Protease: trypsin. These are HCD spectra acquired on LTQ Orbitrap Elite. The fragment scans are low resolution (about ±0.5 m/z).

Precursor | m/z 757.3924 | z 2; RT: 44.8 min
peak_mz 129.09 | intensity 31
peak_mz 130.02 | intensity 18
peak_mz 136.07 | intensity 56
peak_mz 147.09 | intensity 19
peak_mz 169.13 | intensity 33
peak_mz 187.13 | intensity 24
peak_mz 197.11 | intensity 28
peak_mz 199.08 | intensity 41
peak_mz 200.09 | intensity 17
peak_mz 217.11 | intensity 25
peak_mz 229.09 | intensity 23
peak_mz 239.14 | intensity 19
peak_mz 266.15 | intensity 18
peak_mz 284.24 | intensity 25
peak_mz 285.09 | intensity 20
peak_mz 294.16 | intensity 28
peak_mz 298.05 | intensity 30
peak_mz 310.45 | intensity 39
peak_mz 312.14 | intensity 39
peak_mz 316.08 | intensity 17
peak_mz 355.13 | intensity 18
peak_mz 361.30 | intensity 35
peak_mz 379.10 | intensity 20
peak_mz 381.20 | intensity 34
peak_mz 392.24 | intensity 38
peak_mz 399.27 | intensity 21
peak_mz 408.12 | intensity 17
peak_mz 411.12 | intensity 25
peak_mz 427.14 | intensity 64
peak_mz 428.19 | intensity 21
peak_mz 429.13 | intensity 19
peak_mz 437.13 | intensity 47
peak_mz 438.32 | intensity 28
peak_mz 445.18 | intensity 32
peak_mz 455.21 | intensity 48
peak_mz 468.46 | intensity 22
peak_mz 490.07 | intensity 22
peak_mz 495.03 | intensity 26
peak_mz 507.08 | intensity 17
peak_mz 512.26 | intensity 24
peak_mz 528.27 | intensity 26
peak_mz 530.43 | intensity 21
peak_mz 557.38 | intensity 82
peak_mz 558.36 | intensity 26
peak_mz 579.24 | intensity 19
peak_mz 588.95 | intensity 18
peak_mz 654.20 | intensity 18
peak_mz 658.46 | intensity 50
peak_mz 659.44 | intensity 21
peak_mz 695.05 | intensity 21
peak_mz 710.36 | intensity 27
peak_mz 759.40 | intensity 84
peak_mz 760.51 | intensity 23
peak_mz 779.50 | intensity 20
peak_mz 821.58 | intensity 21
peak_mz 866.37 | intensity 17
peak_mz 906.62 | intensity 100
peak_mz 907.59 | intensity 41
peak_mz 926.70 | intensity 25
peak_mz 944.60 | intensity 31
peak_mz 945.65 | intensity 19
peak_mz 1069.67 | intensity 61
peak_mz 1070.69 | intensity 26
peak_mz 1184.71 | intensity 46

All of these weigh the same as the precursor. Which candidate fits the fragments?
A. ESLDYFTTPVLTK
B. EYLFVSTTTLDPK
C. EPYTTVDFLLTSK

Final answer: A, ESLDYFTTPVLTK.

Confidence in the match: 99%
Identified fragments: y1-H2O (129.09), Y immonium (136.07), y1 (147.09), b2-H2O (199.08), b2 (217.11), b3-H2O (312.14), y3 (361.30), b4-H2O (427.14), b4-H2O isotope (428.19), b4 (445.18), y5 (557.38), y5 isotope (558.36), y6 (658.46), y6 isotope (659.44), y7 (759.40), y7 isotope (760.51), y8 (906.62), y8 isotope (907.59), y9 (1069.67), y9 isotope (1070.69), y10 (1184.71)